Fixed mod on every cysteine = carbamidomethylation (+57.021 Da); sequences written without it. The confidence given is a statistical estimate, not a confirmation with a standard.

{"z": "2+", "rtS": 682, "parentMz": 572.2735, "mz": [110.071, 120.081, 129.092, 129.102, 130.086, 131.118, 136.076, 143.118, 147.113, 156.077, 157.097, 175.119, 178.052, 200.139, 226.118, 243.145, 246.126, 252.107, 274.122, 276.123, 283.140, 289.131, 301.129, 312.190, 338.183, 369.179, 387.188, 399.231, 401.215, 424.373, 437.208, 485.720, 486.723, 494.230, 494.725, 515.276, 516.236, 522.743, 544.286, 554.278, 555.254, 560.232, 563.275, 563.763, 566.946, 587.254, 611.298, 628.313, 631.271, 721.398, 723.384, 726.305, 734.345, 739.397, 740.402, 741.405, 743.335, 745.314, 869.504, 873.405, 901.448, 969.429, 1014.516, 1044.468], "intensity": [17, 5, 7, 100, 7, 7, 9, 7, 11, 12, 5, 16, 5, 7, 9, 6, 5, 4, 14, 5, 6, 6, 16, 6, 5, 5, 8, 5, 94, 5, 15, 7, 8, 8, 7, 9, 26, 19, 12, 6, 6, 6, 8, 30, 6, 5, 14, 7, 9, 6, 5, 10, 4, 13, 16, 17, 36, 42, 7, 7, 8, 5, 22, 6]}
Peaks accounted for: a_2 129.102 | b_2 157.097 | y_1 175.119 | a_3 243.145 | b_4 399.231 | y_3 401.215 | y_7++ 437.208 | y_8-NH3++ 485.720 | y_8++ 494.230 | y_4 516.236 | y_9++ 522.743 | precursor-H2O++ 563.275 | precursor-NH3++ 563.763 | b_6 628.313 | y_5 631.271 | b_7-NH3 726.305 | b_7 743.335 | y_6 745.314 | y_7 873.405 | b_9 969.429 | y_9 1044.468
Interpretation: VGNKNDDPER (prob. 99%)
Modified residues: none | Calculated mass: 1142.5316 Da | Error: +0.7 ppm | Explained intensity: 56% | Backbone bonds with an ion: 8 of 9 | Protein: Ras-related protein Rab-35 (RAB35, Q15286) | Protein positions: 118-127 | Neutral mass: 1142.532 Da | Termini: one end was not made by the enzyme

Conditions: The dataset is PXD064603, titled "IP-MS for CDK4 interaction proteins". Sample organism: Homo sapiens. Sample conditions: strain: HEK-293T; material: cells; genotype: Flag empty vector; treatment: anti-Flag immunoprecipitation; time: 48 h after transfection; extract: Flag M2-agarose pull-down, SDS-PAGE. Proteolysis: trypsin. Instrument and fragmentation method: Orbitrap Fusion Lumos, HCD.